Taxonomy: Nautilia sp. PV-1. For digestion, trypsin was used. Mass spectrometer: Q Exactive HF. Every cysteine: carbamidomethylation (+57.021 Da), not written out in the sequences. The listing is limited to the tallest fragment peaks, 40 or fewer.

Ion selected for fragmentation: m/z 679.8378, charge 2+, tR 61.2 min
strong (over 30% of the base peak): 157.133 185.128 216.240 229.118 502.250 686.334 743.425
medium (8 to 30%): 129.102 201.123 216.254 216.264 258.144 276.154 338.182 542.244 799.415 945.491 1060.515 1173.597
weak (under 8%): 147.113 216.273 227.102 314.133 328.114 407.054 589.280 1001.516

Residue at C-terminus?
Lysine, i.e. K.

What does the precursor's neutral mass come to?
Computed: 1357.661 Da. Method: (m/z − 1.00728) × 2.

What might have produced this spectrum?
IDETTLPSPEEK (very high, 99%)

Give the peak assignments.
[(147.113, "y1"), (276.154, "y2"), (502.250, "y4"), (589.280, "y5"), (686.334, "y6"), (799.415, "y7"), (1001.516, "y9"), (229.118, "b2"), (129.102, "y1-H2O"), (258.144, "y2-H2O"), (542.244, "b5-H2O"), (201.123, "a2"), (227.102, "int PE"), (314.133, "int SPE")]

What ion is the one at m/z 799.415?
m/z 799.415 is due to y7, that is, the last 7 residues (LPSPEEK), charge 1+.

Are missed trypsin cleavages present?
The peptide contains none.

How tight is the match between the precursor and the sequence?
The theoretical m/z is 679.8379, which gives an error of -0.2 ppm.

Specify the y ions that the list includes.
y1, y2, y4, y5, y6, y7 and y9.